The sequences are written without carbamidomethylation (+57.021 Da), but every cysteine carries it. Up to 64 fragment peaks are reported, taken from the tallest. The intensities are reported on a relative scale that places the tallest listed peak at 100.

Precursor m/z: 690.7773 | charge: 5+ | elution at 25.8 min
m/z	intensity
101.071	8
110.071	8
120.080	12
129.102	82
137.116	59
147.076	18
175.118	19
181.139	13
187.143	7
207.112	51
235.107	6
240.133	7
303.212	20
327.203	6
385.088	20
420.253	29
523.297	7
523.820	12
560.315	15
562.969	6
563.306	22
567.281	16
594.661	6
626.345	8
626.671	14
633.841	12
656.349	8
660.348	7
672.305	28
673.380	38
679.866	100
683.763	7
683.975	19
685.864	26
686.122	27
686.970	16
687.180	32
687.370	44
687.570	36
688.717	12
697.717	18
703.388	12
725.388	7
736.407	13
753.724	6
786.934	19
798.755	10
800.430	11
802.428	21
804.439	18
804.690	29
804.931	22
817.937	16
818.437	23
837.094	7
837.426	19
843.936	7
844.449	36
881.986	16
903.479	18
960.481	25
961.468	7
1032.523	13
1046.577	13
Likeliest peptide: SFDKAKLKKTETQEKNTLPTKETIEQEKR via the M+1 peak
Confidence: 75%
Alternative assignments: SFDKAKLKKTETQEKN(deam)TLPTKETIEQEKR (10%)
A deamidated peptide is hard to tell from a heavier isotope of the unmodified one.
Organism: Homo sapiens
Observed mass: 3448.850 Da (M+1 peak)
Fragment annotation for the first candidate:
mz,ion
101.071,imm Q
120.080,imm F
175.118,y1
207.112,a2
235.107,b2
303.212,y2
327.203,internal PTK
523.820,b9^2
560.315,y4
562.969,y14^3
563.306,y14^3 isotope
626.345,b16^3
679.866,y11^2
686.970,p-H2O^5
697.717,b18^3
736.407,y12^2
786.934,y13^2
817.937,b14^2
818.437,b14^2 isotope
844.449,y21^3
881.986,b15^2
903.479,y7
1032.523,y8

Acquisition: This sample is of Homo sapiens origin. Fragmentation: HCD.